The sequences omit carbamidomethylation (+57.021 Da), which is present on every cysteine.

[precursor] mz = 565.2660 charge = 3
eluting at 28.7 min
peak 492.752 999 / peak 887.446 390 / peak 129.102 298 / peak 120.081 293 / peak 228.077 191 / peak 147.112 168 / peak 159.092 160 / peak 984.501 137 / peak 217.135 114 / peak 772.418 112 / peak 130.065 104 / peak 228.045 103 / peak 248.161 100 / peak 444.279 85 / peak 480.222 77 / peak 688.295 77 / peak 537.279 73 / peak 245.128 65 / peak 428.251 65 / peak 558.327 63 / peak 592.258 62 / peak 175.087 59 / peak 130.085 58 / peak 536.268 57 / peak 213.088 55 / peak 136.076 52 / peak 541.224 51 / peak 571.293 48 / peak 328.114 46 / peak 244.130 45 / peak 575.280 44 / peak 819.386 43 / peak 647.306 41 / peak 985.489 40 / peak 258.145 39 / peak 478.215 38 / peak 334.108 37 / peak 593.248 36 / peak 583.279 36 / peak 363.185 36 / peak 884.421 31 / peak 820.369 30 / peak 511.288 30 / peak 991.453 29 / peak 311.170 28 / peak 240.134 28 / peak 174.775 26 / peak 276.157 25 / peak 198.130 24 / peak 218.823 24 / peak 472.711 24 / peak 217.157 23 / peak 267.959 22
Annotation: 147.11 (y1 +K), 276.16 (y2 +E), 363.19 (y3 +S), 478.22 (y4 +D), 592.26 (y5 +N), 819.39 (y7 +NL), 428.25 (b4), 575.28 (b5 +M[+15.9949]), 129.10 (y1-H2O), 130.09 (y1-NH3), 258.15 (y2-H2O), 511.29 (b5-CH4SO), 159.09 (imm. W)
Putative peptide: KLGEM[+15.9949]WNNLNDSEK, probability 90%
PTMs: oxidation on M5 | Calculated mass: 1692.7777 Da | Precursor error: -0.9 ppm | Matched intensity: 22% | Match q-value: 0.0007 | Protein match: High mobility group protein B3 (HMGB3, O15347) | Residues: 126-139 | Taxon: Homo sapiens

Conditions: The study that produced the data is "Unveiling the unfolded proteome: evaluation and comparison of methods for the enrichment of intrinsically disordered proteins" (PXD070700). This sample is of Homo sapiens origin. The study evaluates pre-fractionation methods for enriching intrinsically disordered proteins, which resist aggregation under harsh conditions. MDA-MB-231 breast cancer cells were extracted with perchloric acid (or heat) and compared with a total protein extract by label-free proteomics. Experimental condition: strain: MDA-MB-231; material: cells; health: breast adenocarcinoma; medium: DMEM with 10% fetal bovine serum; extract: perchloric acid extraction (5%). Enzymatic digestion was performed using trypsin. Fragmentation was carried out by HCD, with Orbitrap Exploris 240 as the instrument.